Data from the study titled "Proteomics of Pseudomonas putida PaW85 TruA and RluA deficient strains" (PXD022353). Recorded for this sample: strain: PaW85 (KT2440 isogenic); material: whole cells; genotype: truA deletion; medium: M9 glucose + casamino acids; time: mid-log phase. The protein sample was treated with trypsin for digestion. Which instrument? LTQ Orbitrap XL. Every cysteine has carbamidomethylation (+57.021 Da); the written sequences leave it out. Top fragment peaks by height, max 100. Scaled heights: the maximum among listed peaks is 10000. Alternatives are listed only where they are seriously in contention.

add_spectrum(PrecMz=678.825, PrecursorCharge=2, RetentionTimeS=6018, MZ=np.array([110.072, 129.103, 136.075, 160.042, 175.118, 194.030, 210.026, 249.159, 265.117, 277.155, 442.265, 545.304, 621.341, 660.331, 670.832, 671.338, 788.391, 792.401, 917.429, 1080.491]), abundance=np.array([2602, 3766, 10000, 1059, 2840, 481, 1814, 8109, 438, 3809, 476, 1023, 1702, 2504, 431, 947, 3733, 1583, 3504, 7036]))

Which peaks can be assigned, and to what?
Imm-Y (136.075); a_2 (249.159); y_9 (1080.491); b_2 (277.155); y_7 (788.391); y_8 (917.429); y_1 (175.118); y_6 (660.331); y_5 (545.304)

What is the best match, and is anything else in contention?
  LYYEQDVEAAR	secure

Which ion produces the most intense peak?
m/z 136.075 is labelled Imm-Y, which refers to the immonium ion of tyrosine.

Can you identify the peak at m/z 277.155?
The identity of the m/z 277.155 peak is b_2: the first 2 residues (LY), charge 1+.

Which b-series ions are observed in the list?
b2.

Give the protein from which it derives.
RNA polymerase sigma factor RpoH (rpoH, Q7CCA6), residues 42 to 52.